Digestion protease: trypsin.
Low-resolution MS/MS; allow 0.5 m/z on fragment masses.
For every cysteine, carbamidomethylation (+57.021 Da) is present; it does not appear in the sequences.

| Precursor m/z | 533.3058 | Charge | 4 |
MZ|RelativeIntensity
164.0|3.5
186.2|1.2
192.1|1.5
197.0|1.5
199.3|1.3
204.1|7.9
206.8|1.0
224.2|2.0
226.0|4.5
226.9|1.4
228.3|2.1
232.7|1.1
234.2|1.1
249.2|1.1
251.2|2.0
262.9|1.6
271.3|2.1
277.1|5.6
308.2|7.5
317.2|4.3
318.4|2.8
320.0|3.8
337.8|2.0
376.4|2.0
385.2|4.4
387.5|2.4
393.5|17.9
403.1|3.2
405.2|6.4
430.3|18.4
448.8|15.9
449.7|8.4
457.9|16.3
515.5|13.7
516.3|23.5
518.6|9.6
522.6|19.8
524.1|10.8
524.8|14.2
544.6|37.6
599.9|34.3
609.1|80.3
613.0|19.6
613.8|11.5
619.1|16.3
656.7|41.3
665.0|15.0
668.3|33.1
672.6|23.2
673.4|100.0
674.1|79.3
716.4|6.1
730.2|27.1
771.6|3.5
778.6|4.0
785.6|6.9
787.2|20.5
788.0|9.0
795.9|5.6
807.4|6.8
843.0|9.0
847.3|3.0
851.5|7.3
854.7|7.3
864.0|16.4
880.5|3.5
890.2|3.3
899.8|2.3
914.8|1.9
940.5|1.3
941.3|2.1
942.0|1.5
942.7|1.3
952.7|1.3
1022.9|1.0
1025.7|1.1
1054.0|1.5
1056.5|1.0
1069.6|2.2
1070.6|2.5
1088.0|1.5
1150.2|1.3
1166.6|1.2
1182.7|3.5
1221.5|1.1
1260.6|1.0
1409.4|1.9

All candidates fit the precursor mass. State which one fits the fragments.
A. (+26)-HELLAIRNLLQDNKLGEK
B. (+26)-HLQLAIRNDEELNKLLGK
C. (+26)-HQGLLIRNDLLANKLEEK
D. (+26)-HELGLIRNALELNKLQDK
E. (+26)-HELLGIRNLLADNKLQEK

Best fit: B
Ion matches (b and y): 11 for A, 27 for B, 11 for C, 6 for D and 8 for E.

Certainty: fairly confident, 85%
Explained peaks: 164.0: b1, 204.1: y2, 277.1: b2, 317.2: y3, 393.5: y7++, 405.2: b3, 430.3: y4, 457.9: y8++, 518.6: b4, 522.6: y9++, 544.6: b9++, 609.1: b10++, 613.0: y16-H2O+++, 619.1: y16+++, 656.7: y17+++, 672.6: y6, 673.4: b11++, 730.2: b12++, 771.6: y13++, 785.6: y7, 787.2: b13++, 807.4: y14++, 854.7: y15-H2O++, 864.0: y15++, 1069.6: b9-H2O, 1070.6: b9-NH3